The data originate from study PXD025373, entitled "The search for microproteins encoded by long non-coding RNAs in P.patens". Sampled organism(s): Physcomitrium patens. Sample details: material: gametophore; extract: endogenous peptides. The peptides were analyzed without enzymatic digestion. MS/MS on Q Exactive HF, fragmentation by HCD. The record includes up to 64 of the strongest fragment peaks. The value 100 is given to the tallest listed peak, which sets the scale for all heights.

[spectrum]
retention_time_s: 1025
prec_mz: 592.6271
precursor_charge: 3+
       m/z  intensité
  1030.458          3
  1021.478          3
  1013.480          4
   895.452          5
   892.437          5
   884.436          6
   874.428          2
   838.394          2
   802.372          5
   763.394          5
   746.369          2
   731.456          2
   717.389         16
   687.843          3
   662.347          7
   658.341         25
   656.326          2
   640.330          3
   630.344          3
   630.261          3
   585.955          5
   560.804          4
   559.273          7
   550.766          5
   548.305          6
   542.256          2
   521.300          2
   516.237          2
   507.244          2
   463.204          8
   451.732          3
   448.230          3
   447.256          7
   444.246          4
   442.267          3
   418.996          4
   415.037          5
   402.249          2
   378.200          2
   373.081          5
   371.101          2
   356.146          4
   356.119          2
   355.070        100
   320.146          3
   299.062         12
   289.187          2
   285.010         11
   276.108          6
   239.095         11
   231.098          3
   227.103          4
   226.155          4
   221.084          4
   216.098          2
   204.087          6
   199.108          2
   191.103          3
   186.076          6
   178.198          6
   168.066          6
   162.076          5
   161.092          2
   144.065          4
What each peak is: y2 +AA 161.092; y3 +K 289.187; y5 +GT 447.256; y6 +T 548.305; y7 +N 662.347; y8 +T 763.394; y9 +E 892.437; y10 +E 1021.478; b4 444.246; b5 +D 559.273; b6 +V 658.341; b7 2+ +P 378.200; b8 +E 884.436; b9 +E 1013.480; b9 2+ 507.244; y8-NH3 746.369; y9-H2O 874.428; y11-H2O 2+ 550.766; b6-H2O 640.330; a6 630.344; internal PEE 356.146; internal KVDV 442.267
Best candidate: TDKVDVPEETNTGTKAA - 99%
PTMs: none | Mass error: +0.6 ppm | Bond coverage: 11 of 16 | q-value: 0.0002 | Protein's organism: Physcomitrium patens | Observed mass: 1774.859 Da | Stretches of unproven order: T1-V4, G13-T14